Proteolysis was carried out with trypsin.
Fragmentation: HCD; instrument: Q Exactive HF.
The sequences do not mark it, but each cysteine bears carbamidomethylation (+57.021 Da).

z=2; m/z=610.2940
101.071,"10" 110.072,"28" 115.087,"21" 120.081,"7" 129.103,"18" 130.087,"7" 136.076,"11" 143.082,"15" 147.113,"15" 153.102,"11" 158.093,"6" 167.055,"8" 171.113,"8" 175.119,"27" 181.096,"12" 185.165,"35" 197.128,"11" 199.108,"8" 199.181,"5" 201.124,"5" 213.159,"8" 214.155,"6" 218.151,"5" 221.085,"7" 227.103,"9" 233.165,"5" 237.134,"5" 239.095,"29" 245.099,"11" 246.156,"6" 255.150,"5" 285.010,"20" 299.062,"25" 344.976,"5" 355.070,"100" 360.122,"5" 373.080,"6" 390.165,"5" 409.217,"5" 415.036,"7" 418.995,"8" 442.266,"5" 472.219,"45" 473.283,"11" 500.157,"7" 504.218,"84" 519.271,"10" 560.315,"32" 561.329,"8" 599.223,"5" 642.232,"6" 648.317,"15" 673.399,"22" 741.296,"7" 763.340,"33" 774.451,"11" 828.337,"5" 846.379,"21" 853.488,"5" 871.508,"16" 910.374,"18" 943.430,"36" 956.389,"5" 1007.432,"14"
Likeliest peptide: VLPM[+15.9949]DECLAR
Confidence: very high, 99%
Mods: oxidation on M4; Calculated monoisotopic mass: 1218.5737 Da; Share of listed intensity explained: 37%; Precursor neutral mass: 1218.573 Da; Order taken from the database: V1-L2, C7-L8
Interpreted peaks: 175.12 y1 +R; 246.16 y2 +A; 519.27 y4 +CL; 648.32 y5 +E; 763.34 y6 +D; 910.37 y7 +M[+15.9949]; 1007.43 y8 +P; 504.22 y8 2+; 213.16 b2 +VL; 158.09 y1-NH3; 846.38 y7-CH4SO; 943.43 y8-CH4SO; 472.22 y8-CH4SO 2+; 185.17 a2; 360.12 int. PM[+15.9949]D